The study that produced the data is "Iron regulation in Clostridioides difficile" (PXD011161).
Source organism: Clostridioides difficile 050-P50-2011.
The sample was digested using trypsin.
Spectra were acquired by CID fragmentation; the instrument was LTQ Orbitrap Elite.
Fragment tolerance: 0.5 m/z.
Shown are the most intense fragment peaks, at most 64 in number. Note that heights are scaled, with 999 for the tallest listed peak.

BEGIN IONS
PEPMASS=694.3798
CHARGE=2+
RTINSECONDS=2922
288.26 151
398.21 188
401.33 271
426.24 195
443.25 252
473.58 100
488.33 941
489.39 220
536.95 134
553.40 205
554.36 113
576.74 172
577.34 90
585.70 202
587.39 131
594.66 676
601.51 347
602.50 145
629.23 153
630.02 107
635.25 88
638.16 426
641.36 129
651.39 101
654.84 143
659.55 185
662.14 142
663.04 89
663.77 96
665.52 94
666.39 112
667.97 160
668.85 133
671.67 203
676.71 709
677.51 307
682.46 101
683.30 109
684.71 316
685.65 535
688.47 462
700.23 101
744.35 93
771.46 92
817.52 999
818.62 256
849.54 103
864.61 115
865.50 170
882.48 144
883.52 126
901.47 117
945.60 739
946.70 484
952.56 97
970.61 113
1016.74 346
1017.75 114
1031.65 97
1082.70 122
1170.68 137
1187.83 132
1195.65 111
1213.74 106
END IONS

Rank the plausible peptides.
LSGNAQESISLIR [0.99]

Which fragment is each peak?
| m/z | ion |
|---|---|
| 288.26 | y2 |
| 401.33 | y3 |
| 488.33 | y4 |
| 601.51 | y5 |
| 688.47 | y6 |
| 817.52 | y7 |
| 945.60 | y8 |
| 1016.74 | y9 |
| 594.66 | y11^2 |
| 638.16 | y12^2 |
| 443.25 | b5 |
| 700.23 | b7 |
| 1213.74 | b12 |
| 1170.68 | y11-NH3 |
| 426.24 | b5-NH3 |
| 553.40 | b6-H2O |
| 683.30 | b7-NH3 |
| 882.48 | b9-H2O |
| 1195.65 | b12-H2O |
| 685.65 | precursor-H2O^2 |
| 489.39 | y4 13C |
| 602.50 | y5 13C |
| 818.62 | y7 13C |
| 946.70 | y8 13C |
| 1017.75 | y9 13C |

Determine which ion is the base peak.
m/z 817.52 represents y7, namely the last 7 residues (ESISLIR), charge 1+.

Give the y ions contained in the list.
y2, y3, y4, y5, y6, y7, y8, y9, y11 and y12.